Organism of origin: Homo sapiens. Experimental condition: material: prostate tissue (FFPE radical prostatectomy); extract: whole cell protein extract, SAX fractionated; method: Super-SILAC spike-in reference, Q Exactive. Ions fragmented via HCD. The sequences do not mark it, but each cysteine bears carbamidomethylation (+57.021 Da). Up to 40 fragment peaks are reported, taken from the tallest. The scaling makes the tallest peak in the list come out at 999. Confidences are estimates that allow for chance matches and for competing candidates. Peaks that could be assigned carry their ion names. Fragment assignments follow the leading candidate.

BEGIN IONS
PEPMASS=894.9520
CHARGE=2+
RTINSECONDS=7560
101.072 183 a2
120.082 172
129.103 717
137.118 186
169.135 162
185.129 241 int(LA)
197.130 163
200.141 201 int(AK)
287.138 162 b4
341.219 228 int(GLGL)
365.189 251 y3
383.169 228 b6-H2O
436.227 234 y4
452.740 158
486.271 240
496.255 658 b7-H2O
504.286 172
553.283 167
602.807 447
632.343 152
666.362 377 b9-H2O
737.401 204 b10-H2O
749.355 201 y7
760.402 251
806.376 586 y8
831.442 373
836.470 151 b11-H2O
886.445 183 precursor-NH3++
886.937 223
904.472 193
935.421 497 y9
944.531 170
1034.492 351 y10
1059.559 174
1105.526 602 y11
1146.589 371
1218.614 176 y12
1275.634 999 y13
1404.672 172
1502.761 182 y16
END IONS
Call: GAGTGGLGLAVEGPSEAKMS [99%]
Elemental formula: C74H125N21O28S
Error: +9.5 ppm
Cleavages seen: 10 of 19
Protein: Filamin-A (FLNA, P21333)
Position in protein: 1382-1401
Order taken from the database: G1-T4, G5-L7, P14-E16, K18-S20